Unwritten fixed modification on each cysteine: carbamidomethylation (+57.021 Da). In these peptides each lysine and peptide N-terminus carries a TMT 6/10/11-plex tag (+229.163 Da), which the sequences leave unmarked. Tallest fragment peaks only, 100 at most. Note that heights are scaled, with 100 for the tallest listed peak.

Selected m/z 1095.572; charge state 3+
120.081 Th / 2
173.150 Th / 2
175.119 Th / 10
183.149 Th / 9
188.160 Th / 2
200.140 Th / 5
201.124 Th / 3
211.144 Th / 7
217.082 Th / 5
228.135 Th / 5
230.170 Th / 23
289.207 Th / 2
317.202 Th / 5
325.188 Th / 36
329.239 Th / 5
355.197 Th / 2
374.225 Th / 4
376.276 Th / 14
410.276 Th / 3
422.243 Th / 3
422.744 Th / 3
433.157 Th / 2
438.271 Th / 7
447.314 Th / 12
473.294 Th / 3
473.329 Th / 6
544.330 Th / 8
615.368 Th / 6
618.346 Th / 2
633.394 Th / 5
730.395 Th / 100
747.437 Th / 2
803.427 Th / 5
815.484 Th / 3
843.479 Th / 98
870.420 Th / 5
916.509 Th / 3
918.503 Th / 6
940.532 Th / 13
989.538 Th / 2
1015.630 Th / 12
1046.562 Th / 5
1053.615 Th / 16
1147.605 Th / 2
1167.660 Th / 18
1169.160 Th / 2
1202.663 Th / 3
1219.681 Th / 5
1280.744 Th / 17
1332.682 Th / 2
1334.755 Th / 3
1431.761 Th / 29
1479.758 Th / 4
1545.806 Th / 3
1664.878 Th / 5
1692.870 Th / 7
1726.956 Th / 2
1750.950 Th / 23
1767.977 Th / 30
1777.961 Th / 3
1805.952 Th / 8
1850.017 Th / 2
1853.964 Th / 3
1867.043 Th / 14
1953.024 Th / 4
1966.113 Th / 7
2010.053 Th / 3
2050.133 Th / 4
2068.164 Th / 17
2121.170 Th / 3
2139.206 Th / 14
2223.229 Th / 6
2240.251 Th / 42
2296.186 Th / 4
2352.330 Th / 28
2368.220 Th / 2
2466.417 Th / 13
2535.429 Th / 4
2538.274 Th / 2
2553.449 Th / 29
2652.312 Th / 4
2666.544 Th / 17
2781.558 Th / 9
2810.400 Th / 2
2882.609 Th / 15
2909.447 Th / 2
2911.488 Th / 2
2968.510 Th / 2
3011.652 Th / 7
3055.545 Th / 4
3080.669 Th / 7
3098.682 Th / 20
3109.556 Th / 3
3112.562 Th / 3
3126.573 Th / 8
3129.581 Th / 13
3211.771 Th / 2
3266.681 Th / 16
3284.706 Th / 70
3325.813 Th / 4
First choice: SGPFGQLFRPDNFIFGQTGAGNNWAK
Estimated confidence: firm, 99%
Molecular formula: C146[13C]8H224N38[15N]2O40
Theoretical neutral mass: 3283.6933 Da
Share of listed intensity explained: 25%
Bonds covered: 20 of 25
Protein: Tubulin beta-6 chain (TUBB6, Q9BUF5)
Protein's organism: Homo sapiens
Neutral mass: 3283.694 Da
What each peak is:
| m/z | ion |
|---|---|
| 120.081 | imm F |
| 230.170 | intact tag |
| 289.207 | a1 |
| 317.202 | b1 |
| 374.225 | b2 |
| 376.276 | y1 |
| 447.314 | y2 |
| 618.346 | b4 |
| 633.394 | y3 |
| 747.437 | y4 |
| 803.427 | b6 |
| 916.509 | b7 |
| 918.503 | y6 |
| 989.538 | y7 |
| 1046.562 | y8 |
| 1147.605 | y9 |
| 1202.663 | b9-17 |
| 1219.681 | b9 |
| 1332.682 | y11 |
| 1431.761 | b11 |
| 1479.758 | y12 |
| 1545.806 | b12 |
| 1664.878 | a13 |
| 1692.870 | b13 |
| 1777.961 | a14 |
| 1805.952 | b14 |
| 1853.964 | y15 |
| 1953.024 | b15 |
| 2010.053 | b16 |
| 2296.186 | b19 |
| 2538.274 | b22 |
| 2652.312 | b23 |
| 2909.447 | b25 |
| 2911.488 | y24 |
| 2968.510 | y25 |
| 3284.706 | prec |

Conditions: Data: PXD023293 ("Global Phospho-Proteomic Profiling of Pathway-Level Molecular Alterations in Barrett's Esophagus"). Derived from Homo sapiens. The peptides result from digestion with trypsin. Instrument = Q Exactive HF-X. Peaks come from MaxQuant's processed lists, in which most multiply charged fragments are given as 1+.